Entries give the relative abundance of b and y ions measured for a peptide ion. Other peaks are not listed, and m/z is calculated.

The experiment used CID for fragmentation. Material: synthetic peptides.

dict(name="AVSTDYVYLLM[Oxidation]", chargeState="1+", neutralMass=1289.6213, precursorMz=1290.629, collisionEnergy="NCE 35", peaks={
    555.285: (200, "y4"),
    637.283: (30, "b6"),
    654.353: (70, "y5"),
    736.351: (90, "b7"),
    817.416: (30, "y6"),
    899.415: (240, "b8"),
    932.443: (20, "y7"),
    1012.499: (699, "b9"),
    1033.491: (20, "y8"),
    1120.523: (70, "y9"),
    1125.583: (999, "b10")
})

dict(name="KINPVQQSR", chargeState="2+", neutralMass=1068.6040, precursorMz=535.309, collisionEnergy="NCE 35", peaks={
    175.119: (75, "y1"),
    242.186: (107, "b2"),
    262.151: (21, "y2"),
    340.708: (32, "b6++"),
    356.229: (107, "b3"),
    357.698: (172, "y6++"),
    390.210: (43, "y3"),
    414.720: (140, "y7++"),
    448.253: (11, "b8++"),
    453.282: (43, "b4"),
    471.262: (54, "y8++"),
    518.268: (580, "y4"),
    552.350: (75, "b5"),
    617.337: (54, "y5"),
    680.409: (11, "b6"),
    714.389: (999, "y6"),
    828.432: (827, "y7"),
    895.500: (43, "b8"),
    941.516: (462, "y8")
})

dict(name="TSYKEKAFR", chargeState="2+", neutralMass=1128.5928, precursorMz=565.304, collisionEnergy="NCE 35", peaks={
    175.119: (143, "y1"),
    322.187: (143, "y2"),
    389.732: (214, "y6++"),
    393.224: (285, "y3"),
    471.264: (999, "y7++"),
    514.780: (428, "y8++"),
    521.319: (571, "y4"),
    609.288: (214, "b5"),
    650.362: (928, "y5"),
    778.457: (357, "y6"),
    941.520: (143, "y7"),
    955.488: (143, "b8")
})

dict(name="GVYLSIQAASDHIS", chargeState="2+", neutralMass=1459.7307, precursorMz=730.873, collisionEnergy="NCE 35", peaks={
    219.134: (20, "y2"),
    320.160: (100, "b3"),
    356.193: (60, "y3"),
    414.696: (20, "y8++"),
    433.245: (80, "b4"),
    471.220: (80, "y4"),
    514.754: (20, "y10++"),
    520.277: (100, "b5"),
    558.252: (509, "y5"),
    571.296: (40, "y11++"),
    621.809: (639, "b12++"),
    629.289: (270, "y6"),
    633.361: (150, "b6"),
    652.828: (260, "y12++"),
    678.351: (999, "b13++"),
    700.326: (310, "y7"),
    702.362: (410, "y13++"),
    761.419: (120, "b7"),
    828.385: (300, "y8"),
    832.456: (190, "b8"),
    903.493: (519, "b9"),
    941.469: (170, "y9"),
    990.525: (90, "b10"),
    1028.501: (360, "y10"),
    1105.552: (70, "b11"),
    1141.585: (110, "y11"),
    1242.611: (300, "b12"),
    1304.648: (20, "y12")
})

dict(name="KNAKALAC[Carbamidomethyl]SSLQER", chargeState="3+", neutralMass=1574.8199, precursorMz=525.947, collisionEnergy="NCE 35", peaks={
    157.595: (30, "b3++"),
    175.119: (100, "y1"),
    216.614: (30, "y3++"),
    243.145: (20, "b2"),
    257.161: (20, "b5++"),
    273.156: (60, "y4++"),
    304.162: (310, "y2"),
    313.703: (120, "b6++"),
    314.182: (60, "b3"),
    316.672: (90, "y5++"),
    349.221: (430, "b7++"),
    360.188: (270, "y6++"),
    429.237: (799, "b8++"),
    432.220: (999, "y3"),
    440.203: (989, "y7++"),
    442.277: (140, "b4"),
    472.753: (989, "b9++"),
    475.722: (250, "y8++"),
    513.314: (140, "b5"),
    516.269: (500, "b10++"),
    532.264: (20, "y9++"),
    545.304: (659, "y4"),
    567.782: (30, "y10++"),
    572.811: (240, "b11++"),
    626.398: (470, "b6"),
    631.830: (50, "y11++"),
    632.336: (859, "y5"),
    636.840: (460, "b12++"),
    667.348: (230, "y12++"),
    697.436: (629, "b7"),
    701.361: (380, "b13++"),
    719.368: (999, "y6"),
    724.370: (320, "y13++"),
    857.466: (140, "b8"),
    879.399: (270, "y7"),
    944.498: (30, "b9"),
    950.436: (70, "y8"),
    1031.530: (30, "b10")
})

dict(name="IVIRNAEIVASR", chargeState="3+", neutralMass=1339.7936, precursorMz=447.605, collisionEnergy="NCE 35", peaks={
    175.119: (50, "y1"),
    213.160: (180, "b2"),
    216.632: (80, "y4++"),
    262.151: (80, "y2"),
    273.174: (110, "y5++"),
    298.698: (10, "b5++"),
    326.244: (30, "b3"),
    333.188: (450, "y3"),
    334.216: (120, "b6++"),
    373.214: (20, "y7++"),
    398.737: (350, "b7++"),
    430.235: (60, "y8++"),
    432.257: (529, "y4"),
    455.279: (200, "b8++"),
    482.345: (20, "b4"),
    504.814: (170, "b9++"),
    508.286: (50, "y9++"),
    540.332: (90, "b10++"),
    545.341: (220, "y5"),
    564.828: (999, "y10++"),
    583.848: (80, "b11++"),
    596.388: (20, "b5"),
    614.362: (140, "y11++"),
    667.425: (30, "b6"),
    674.383: (30, "y6"),
    796.468: (270, "b7"),
    909.552: (130, "b8")
})

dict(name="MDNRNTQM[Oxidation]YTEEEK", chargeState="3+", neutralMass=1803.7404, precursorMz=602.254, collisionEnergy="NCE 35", peaks={
    247.075: (120, "b2"),
    259.113: (40, "b4++"),
    276.155: (180, "y2"),
    316.134: (10, "b5++"),
    318.148: (20, "y5++"),
    361.118: (20, "b3"),
    366.658: (110, "b6++"),
    399.679: (60, "y6++"),
    405.198: (100, "y3"),
    430.688: (290, "b7++"),
    473.197: (350, "y7++"),
    504.205: (330, "b8++"),
    517.219: (150, "b4"),
    534.241: (180, "y4"),
    537.226: (170, "y8++"),
    585.737: (250, "b9++"),
    587.750: (180, "y9++"),
    631.262: (160, "b5"),
    635.288: (539, "y5"),
    636.261: (230, "b10++"),
    644.772: (30, "y10++"),
    700.782: (30, "b11++"),
    722.822: (50, "y11++"),
    732.309: (180, "b6"),
    765.303: (130, "b12++"),
    779.844: (839, "y12++"),
    798.352: (829, "y6"),
    829.825: (210, "b13++"),
    837.357: (999, "y13++"),
    860.368: (230, "b7"),
    945.387: (769, "y7"),
    1007.403: (50, "b8"),
    1073.446: (40, "y8"),
    1170.467: (10, "b9")
})

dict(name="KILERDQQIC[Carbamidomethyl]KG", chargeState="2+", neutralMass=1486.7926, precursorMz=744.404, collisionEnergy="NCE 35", peaks={
    355.270: (20, "b3"),
    364.165: (220, "y3"),
    477.249: (100, "y4"),
    484.313: (20, "b4"),
    506.283: (30, "b8++"),
    562.825: (90, "b9++"),
    605.308: (40, "y5"),
    623.814: (130, "y10++"),
    640.414: (60, "b5"),
    642.840: (270, "b10++"),
    680.356: (200, "y11++"),
    706.888: (999, "b11++"),
    733.366: (150, "y6"),
    755.441: (440, "b6"),
    848.393: (30, "y7"),
    883.500: (140, "b7"),
    1004.494: (120, "y8"),
    1011.558: (230, "b8"),
    1124.642: (589, "b9"),
    1133.537: (40, "y9"),
    1246.621: (60, "y10"),
    1284.673: (70, "b10")
})

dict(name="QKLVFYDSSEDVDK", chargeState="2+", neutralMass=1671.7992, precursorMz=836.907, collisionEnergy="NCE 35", peaks={
    257.161: (10, "b2"),
    262.140: (50, "y2"),
    361.208: (160, "y3"),
    370.245: (120, "b3"),
    469.313: (100, "b4"),
    476.235: (110, "y4"),
    599.293: (250, "b10++"),
    605.278: (40, "y5"),
    616.382: (50, "b5"),
    652.288: (10, "y11++"),
    656.806: (10, "b11++"),
    692.310: (90, "y6"),
    706.341: (30, "b12++"),
    708.830: (20, "y12++"),
    763.854: (170, "b13++"),
    772.878: (90, "y13++"),
    779.342: (559, "y7"),
    894.369: (470, "y8"),
    981.504: (10, "b8"),
    1057.432: (599, "y9"),
    1068.536: (10, "b9"),
    1197.579: (50, "b10"),
    1204.500: (999, "y10"),
    1303.569: (350, "y11"),
    1312.606: (60, "b11"),
    1411.674: (40, "b12"),
    1416.653: (350, "y12"),
    1526.701: (50, "b13"),
    1544.748: (20, "y13")
})

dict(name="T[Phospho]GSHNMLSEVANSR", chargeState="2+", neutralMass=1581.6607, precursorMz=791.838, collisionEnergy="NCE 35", peaks={
    262.151: (40, "y2"),
    376.194: (60, "y3"),
    447.231: (150, "y4"),
    463.134: (20, "b4"),
    503.753: (10, "y9++"),
    519.192: (20, "b9++"),
    546.299: (140, "y5"),
    560.774: (10, "y10++"),
    577.177: (30, "b5"),
    604.244: (40, "b11++"),
    629.304: (999, "y11++"),
    661.266: (130, "b12++"),
    672.820: (70, "y12++"),
    675.342: (90, "y6"),
    701.331: (480, "y13++"),
    704.782: (40, "b13++"),
    708.217: (50, "b6"),
    762.374: (250, "y7"),
    821.301: (60, "b7"),
    875.458: (170, "y8"),
    908.333: (20, "b8"),
    1006.499: (140, "y9"),
    1037.376: (30, "b9"),
    1120.542: (140, "y10"),
    1136.444: (40, "b10"),
    1207.481: (20, "b11"),
    1257.600: (10, "y11"),
    1321.524: (20, "b12")
})

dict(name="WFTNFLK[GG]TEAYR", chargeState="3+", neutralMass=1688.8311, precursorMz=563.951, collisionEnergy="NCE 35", peaks={
    175.119: (40, "y1"),
    320.158: (80, "y5++"),
    334.155: (180, "b2"),
    338.182: (160, "y2"),
    409.219: (559, "y3"),
    435.203: (60, "b3"),
    441.227: (789, "y6++"),
    497.769: (270, "y7++"),
    526.272: (170, "b7++"),
    538.262: (509, "y4"),
    549.246: (60, "b4"),
    571.304: (100, "y8++"),
    576.795: (30, "b8++"),
    628.325: (120, "y9++"),
    639.310: (999, "y5"),
    641.317: (160, "b9++"),
    676.835: (50, "b10++"),
    678.849: (829, "y10++"),
    696.314: (140, "b5"),
    752.383: (280, "y11++"),
    758.367: (20, "b11++"),
    809.398: (210, "b6"),
    881.448: (160, "y6"),
    994.532: (20, "y7"),
    1051.536: (20, "b7")
})